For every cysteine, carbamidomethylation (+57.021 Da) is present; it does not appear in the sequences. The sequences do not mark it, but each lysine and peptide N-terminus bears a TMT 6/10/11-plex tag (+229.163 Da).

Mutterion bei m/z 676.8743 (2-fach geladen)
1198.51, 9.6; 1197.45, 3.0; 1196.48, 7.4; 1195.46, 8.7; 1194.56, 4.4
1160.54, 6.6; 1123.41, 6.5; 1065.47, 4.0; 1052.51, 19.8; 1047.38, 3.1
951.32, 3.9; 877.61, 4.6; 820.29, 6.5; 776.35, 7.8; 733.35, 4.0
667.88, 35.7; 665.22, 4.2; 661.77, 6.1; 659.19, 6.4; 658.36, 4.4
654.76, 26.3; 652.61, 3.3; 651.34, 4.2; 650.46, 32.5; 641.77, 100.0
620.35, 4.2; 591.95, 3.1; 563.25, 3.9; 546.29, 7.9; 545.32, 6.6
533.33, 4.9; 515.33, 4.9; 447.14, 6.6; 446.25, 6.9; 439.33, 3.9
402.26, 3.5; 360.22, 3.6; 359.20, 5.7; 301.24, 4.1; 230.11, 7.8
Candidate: ATMSGVTTSLR - 99%
Mods: only the fixed ones | Formula: C53[13C]4H102N15[15N]O19S | Monoisotopic mass: 1351.7332 Da | Precursor mass error: +0.6 ppm | Share of listed intensity explained: 29% | Neutral mass: 1351.734 Da | Cleavage: one end was not made by the enzyme | Stretches of unproven order: G5-V6, T8-S9, L10-R11
Peaks accounted for:
1198.51, 9.6 unknown; 1197.45, 3.0 unknown; 1196.48, 7.4 unknown; 1195.46, 8.7 unknown; 1194.56, 4.4 unknown
1160.54, 6.6 b10-18; 1123.41, 6.5 unknown; 1065.47, 4.0 b9; 1052.51, 19.8 y10; 1047.38, 3.1 b9-18
951.32, 3.9 unknown; 877.61, 4.6 b7; 820.29, 6.5 y8; 776.35, 7.8 b6; 733.35, 4.0 y7
667.88, 35.7 parent-18(2+); 665.22, 4.2 unknown; 661.77, 6.1 unknown; 659.19, 6.4 unknown; 658.36, 4.4 y6-18
654.76, 26.3 unknown; 652.61, 3.3 unknown; 651.34, 4.2 unknown; 650.46, 32.5 unknown; 641.77, 100.0 unknown
620.35, 4.2 b4; 591.95, 3.1 unknown; 563.25, 3.9 unknown; 546.29, 7.9 unknown; 545.32, 6.6 unknown
533.33, 4.9 b3; 515.33, 4.9 b3-18; 447.14, 6.6 unknown; 446.25, 6.9 unknown; 439.33, 3.9 unknown
402.26, 3.5 b2; 360.22, 3.6 unknown; 359.20, 5.7 unknown; 301.24, 4.1 b1; 230.11, 7.8 unknown

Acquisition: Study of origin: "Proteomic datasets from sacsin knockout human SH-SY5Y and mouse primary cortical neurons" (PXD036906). Organism of origin: Mus musculus. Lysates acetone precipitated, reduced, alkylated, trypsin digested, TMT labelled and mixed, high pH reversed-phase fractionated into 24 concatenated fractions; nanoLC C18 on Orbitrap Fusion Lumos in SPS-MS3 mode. The digesting enzyme was trypsin. The fragments were produced by CID. Fragment masses are of low resolution, good to about 0.5 m/z.